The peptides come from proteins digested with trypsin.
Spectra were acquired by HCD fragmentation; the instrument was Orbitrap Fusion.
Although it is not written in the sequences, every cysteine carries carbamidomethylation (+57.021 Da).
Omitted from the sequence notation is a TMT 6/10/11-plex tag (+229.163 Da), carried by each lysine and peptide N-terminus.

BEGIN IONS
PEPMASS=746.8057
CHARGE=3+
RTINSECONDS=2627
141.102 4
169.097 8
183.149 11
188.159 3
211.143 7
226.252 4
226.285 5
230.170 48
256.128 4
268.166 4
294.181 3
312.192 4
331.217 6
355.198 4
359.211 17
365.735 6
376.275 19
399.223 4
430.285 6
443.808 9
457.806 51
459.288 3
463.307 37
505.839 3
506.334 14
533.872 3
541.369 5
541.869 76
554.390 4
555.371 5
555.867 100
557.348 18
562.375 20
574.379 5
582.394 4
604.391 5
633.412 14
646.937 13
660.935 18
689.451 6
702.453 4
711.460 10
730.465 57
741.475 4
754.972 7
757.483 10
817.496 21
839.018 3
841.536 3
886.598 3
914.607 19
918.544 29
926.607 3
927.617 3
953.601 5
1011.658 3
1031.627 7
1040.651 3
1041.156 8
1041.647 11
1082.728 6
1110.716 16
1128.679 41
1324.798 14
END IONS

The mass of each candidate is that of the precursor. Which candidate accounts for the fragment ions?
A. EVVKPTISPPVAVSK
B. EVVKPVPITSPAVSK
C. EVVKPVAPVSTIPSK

The answer is B, EVVKPVPITSPAVSK. Matched b and y fragment ions: 13 for A, 25 for B and 14 for C.

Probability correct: 99%
Peak assignments: 376.275 is y_1; 463.307 is y_2; 562.375 is y_3; 633.412 is y_4; 730.465 is y_5; 365.735 is y_5^2+; 817.496 is y_6; 918.544 is y_7; 1031.627 is y_8; 1128.679 is y_9; 1324.798 is y_11; 841.536 is y_12^2+; 359.211 is b_1; 557.348 is b_3; 914.607 is b_4; 457.806 is b_4^2+; 1011.658 is b_5; 506.334 is b_5^2+; 1110.716 is b_6; 555.867 is b_6^2+; 604.391 is b_7^2+; 660.935 is b_8^2+; 711.460 is b_9^2+; 754.972 is b_10^2+; 839.018 is b_12^2+; 702.453 is b_9-18^2+; 331.217 is a_1; 430.285 is a_2; 1082.728 is a_6; 141.102 is internal PA-28; 169.097 is internal PA; 183.149 is internal PI-28; 211.143 is internal PI; 256.128 is internal SPA; 268.166 is internal PAV; 294.181 is internal PVP; 312.192 is internal PIT; 355.198 is internal SPAV; 399.223 is internal PITS; 230.170 is tag ion